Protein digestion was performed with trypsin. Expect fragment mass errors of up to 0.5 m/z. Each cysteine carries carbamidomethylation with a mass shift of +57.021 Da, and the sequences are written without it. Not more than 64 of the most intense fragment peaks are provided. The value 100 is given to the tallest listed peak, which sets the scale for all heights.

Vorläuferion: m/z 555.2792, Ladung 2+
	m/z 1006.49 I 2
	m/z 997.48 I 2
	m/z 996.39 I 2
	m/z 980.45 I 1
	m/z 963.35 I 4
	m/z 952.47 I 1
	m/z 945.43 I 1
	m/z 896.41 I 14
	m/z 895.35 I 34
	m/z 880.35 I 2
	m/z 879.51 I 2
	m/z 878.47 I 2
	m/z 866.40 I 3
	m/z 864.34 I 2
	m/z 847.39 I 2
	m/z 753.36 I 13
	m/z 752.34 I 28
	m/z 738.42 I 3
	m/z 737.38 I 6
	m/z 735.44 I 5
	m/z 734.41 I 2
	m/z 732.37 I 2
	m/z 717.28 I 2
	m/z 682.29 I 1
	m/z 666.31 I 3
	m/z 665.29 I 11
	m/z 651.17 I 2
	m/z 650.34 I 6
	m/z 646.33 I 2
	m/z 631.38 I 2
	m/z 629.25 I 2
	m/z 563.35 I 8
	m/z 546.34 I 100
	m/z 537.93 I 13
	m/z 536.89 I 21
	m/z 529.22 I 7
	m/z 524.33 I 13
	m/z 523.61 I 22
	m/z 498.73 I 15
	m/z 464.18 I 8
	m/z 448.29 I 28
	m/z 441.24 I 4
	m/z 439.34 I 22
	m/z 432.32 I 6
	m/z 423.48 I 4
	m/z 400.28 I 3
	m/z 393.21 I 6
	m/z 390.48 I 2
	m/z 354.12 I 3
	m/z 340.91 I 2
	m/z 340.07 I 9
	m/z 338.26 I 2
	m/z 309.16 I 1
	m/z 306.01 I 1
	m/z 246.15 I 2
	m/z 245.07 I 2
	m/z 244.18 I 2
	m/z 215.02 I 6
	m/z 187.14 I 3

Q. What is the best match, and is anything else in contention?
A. {"LTE[+14.0157]SNSAM[+15.9949]VK": "very likely"}

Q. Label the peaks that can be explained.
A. 246.15 [y2] | 393.21 [y3] | 464.18 [y4] | 665.29 [y6] | 752.34 [y7] | 895.35 [y8] | 448.29 [y8^2] | 498.73 [y9^2] | 215.02 [b2] | 646.33 [b6] | 717.28 [b7] | 864.34 [b8] | 963.35 [b9] | 439.34 [y8-H2O^2] | 340.07 [b3-H2O] | 629.25 [b6-NH3] | 847.39 [b8-NH3] | 187.14 [a2] | 546.34 [prec-H2O^2] | 666.31 [y6 iso1] | 753.36 [y7 iso1] | 896.41 [y8 iso1]

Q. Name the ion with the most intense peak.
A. m/z 546.34: prec-H2O^2, the whole peptide after loss of water.

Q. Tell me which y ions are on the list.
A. y2, y3, y4, y6, y7, y8 and y9.